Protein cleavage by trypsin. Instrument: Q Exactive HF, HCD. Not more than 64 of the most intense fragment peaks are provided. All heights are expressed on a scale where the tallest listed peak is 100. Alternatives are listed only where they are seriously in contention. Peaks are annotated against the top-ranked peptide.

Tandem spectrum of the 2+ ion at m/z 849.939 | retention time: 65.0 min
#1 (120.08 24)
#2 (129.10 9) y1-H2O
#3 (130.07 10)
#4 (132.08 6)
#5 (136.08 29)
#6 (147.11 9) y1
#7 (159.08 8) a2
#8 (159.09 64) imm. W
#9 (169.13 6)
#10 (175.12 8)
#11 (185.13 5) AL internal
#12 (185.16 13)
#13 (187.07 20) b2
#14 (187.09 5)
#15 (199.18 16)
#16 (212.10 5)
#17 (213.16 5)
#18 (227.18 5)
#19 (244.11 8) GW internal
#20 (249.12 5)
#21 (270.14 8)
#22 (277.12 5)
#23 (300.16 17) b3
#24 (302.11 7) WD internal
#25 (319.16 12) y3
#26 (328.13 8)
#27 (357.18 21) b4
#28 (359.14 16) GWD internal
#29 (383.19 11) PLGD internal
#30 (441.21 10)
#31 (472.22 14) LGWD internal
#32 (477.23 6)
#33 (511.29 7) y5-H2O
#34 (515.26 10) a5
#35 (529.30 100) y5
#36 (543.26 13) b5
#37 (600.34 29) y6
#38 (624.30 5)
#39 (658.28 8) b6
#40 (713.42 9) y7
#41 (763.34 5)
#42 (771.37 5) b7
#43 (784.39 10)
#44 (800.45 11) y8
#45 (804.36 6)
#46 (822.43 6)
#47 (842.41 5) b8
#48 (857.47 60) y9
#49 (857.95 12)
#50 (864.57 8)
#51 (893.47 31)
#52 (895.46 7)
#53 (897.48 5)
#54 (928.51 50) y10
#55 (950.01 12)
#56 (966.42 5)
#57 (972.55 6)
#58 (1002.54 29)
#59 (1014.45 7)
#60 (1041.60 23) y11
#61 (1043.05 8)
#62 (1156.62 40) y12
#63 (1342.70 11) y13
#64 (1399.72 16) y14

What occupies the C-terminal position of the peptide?
Lysine, symbol K.

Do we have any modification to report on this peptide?
No.

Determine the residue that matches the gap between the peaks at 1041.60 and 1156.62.
The spacing of 115.02 matches aspartate (D), whose residue mass is 115.03.

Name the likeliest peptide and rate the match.
DALGWDLAGSLAPLGDK, probability 99%

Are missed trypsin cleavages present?
No site was missed.